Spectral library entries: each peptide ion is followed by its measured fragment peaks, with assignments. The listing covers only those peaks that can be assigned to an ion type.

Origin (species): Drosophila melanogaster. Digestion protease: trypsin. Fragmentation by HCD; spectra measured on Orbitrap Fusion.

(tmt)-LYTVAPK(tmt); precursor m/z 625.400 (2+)
230.171/772 = intact tag
265.119/18 = int YT
315.260/271 = a1
343.255/434 = b1
376.277/191 = y1
473.330/999 = y2
478.324/64 = a2
506.320/234 = b2
526.357/23 = y3-H2O
544.368/339 = y3
579.373/49 = a3
589.357/56 = b3-H2O
607.368/320 = b3
616.398/28 = precursor-H2O^2
643.437/95 = y4
678.442/65 = a4
688.427/68 = b4-H2O
706.437/246 = b4
744.486/107 = y5
749.479/21 = a5
777.475/264 = b5
907.550/105 = y6
Estimated probability: 99%

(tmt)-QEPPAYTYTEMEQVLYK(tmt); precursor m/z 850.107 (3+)
136.076/601 = immonium Y
230.170/430 = intact tag
231.097/104 = int TE
233.095/65 = int EM-CO
237.123/146 = int YT-CO
240.098/70 = int EQ-H2O
247.108/192 = int YT-H2O
258.108/67 = int EQ
261.090/119 = int EM
265.118/122 = int YT
358.229/166 = b1
376.275/782 = y1
389.149/77 = int MEQ
459.276/76 = a2
487.271/724 = b2
539.339/999 = y2
584.324/205 = b3
652.423/859 = y3
724.419/95 = a5
751.492/308 = y4
752.414/761 = b5
862.523/62 = y5-NH3
879.551/133 = y5
887.482/119 = a6
915.477/629 = b6
998.514/255 = b7-H2O
1008.592/77 = y6
1016.525/359 = b7
1179.588/115 = b8
1409.678/76 = b10
1410.680/80 = b10 isotope
Estimated probability: 99%

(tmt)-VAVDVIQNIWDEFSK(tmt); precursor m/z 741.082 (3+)
159.092/147 = immonium W
230.170/193 = intact tag
242.150/66 = int IQ
243.109/126 = int QN
301.244/34 = a1
302.113/46 = int WD
329.238/76 = b1
356.193/53 = int IQN
376.276/241 = y1
400.276/89 = b2
431.156/32 = int WDE
463.308/423 = y2
499.344/93 = b3
610.376/293 = y3
614.371/817 = b4
685.445/51 = a5
713.440/999 = b5
721.408/70 = y4-H2O
739.419/235 = y4
798.529/33 = a6
826.524/476 = b6
854.446/314 = y5
954.583/149 = b7
1040.525/299 = y6
1068.625/150 = b8
1181.709/32 = b9
1182.712/37 = b9 isotope
Estimated probability: 99%

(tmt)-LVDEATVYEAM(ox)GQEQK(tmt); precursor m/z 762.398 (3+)
136.076/526 = immonium Y
230.170/999 = intact tag
293.113/205 = int YE
315.259/101 = a1
343.254/206 = b1
376.275/739 = y1
442.322/155 = b2
487.307/168 = y2-NH3
504.334/546 = y2
557.349/392 = b3
615.366/110 = y3-H2O
633.376/527 = y3
686.392/442 = b4
744.409/97 = y4-NH3
757.429/488 = b5
801.429/104 = y5-NH3
818.456/570 = y5
840.466/719 = b6-H2O
858.477/767 = b6
901.494/208 = y6-CH4SO
939.534/261 = b7-H2O
957.545/487 = b7
972.532/194 = y7-CH4SO
1120.607/167 = b8
1249.650/107 = b9
Estimated probability: 99%

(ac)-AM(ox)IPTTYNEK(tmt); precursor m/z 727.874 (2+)
136.076/28 = immonium Y
171.113/46 = int PT-CO
181.097/36 = int PT-H2O
197.092/113 = b2-CH4SO
199.108/36 = int PT
230.170/254 = intact tag
261.090/999 = b2
282.145/80 = int PTT-H2O
300.155/25 = int PTT
346.179/27 = a3
374.174/31 = b3
376.275/223 = y1
487.307/35 = y2-H2O
505.318/141 = y2
541.289/24 = y7^2
602.334/27 = y3-NH3
619.361/263 = y3
782.424/191 = y4
865.459/15 = y5-H2O
883.472/163 = y5
966.508/20 = y6-H2O
984.519/109 = y6
1063.561/50 = y7-H2O
1064.548/45 = y7-NH3
1081.572/521 = y7
Estimated probability: 99%

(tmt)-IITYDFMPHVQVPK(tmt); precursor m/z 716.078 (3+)
120.081/203 = immonium F
207.124/180 = int PH-CO
230.170/295 = intact tag
235.119/298 = int PH
315.259/68 = a1
343.254/138 = b1
376.276/210 = y1
456.339/120 = b2
462.246/67 = int PHVQ
473.329/999 = y2
557.386/94 = b3
572.397/131 = y3
674.353/64 = b9^2
674.854/90 = b9^2 isotope
683.428/74 = y4-NH3
700.456/153 = y4
799.525/135 = y5
835.477/583 = b5
982.546/356 = b6
1113.586/216 = b7
1114.589/234 = b7 isotope
Estimated probability: 99%